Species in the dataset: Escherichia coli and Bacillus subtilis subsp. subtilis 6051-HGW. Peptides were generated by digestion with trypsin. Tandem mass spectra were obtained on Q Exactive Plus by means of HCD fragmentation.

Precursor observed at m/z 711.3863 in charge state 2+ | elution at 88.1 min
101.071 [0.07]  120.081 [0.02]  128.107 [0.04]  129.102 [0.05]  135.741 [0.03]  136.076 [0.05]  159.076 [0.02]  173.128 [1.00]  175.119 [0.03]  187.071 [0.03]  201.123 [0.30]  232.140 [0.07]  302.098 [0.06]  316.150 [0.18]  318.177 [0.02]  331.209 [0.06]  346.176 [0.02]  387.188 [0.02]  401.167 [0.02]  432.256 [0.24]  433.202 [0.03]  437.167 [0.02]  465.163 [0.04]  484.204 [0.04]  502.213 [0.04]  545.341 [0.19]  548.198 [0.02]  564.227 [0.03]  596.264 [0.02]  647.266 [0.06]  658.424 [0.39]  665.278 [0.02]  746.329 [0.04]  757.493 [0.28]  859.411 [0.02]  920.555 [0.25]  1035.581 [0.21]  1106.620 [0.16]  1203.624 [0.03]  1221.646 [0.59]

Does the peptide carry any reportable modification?
Negative.

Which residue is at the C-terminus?
Arginine [R].

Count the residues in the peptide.
It has 13 residues.

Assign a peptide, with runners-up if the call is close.
TVDADYVLITVGR (prob. 99%)

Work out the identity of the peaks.
175.119: y1; 232.140: y2; 331.209: y3; 432.256: y4; 545.341: y5; 658.424: y6; 757.493: y7; 920.555: y8; 1035.581: y9; 1106.620: y10; 1221.646: y11; 201.123: b2; 316.150: b3; 387.188: b4; 502.213: b5; 665.278: b6; 484.204: b5-H2O; 647.266: b6-H2O; 746.329: b7-H2O; 859.411: b8-H2O; 173.128: a2; 159.076: int DA-CO; 187.071: int DA; 302.098: int DAD; 401.167: int VDAD; 465.163: int DADY; 136.076: Imm-Y

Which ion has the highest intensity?
Peak m/z 173.128 -> a2: the first 2 residues (TV), charge 1+, minus CO.

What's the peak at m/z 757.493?
Peak m/z 757.493 -> y7: the last 7 residues (VLITVGR), charge 1+.

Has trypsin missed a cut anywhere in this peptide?
Zero missed sites.